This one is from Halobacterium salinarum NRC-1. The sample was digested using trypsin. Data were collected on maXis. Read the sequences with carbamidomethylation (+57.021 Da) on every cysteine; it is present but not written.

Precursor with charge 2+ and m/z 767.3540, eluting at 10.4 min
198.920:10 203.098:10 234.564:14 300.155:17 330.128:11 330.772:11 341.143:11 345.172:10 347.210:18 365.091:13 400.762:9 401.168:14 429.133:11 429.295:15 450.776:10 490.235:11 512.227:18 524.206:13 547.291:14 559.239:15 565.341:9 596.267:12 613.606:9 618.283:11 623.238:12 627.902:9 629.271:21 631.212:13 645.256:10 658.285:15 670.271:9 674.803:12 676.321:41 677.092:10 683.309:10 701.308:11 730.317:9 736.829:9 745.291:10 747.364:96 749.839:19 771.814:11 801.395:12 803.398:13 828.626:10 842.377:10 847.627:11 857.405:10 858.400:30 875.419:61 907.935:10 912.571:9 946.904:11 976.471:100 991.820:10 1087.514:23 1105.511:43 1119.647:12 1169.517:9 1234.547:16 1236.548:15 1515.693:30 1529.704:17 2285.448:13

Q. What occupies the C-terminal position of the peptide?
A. Arginine, R.

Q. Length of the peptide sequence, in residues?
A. 14 residues long.

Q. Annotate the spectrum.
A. [(347.210, "y3 +TAR"), (547.291, "y5 +AE"), (676.321, "y6 +E"), (747.364, "y7 +A"), (875.419, "y8 +Q"), (976.471, "y9 +T"), (1105.511, "y10 +E"), (1234.547, "y11 +E"), (300.155, "b3 +ADL"), (858.400, "b8"), (857.405, "y8-18"), (1087.514, "y10-18"), (1169.517, "b11-18"), (330.128, "internal-EAE"), (401.168, "internal-AEAE")]

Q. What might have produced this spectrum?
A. ADLEETQAEAETAR - almost certain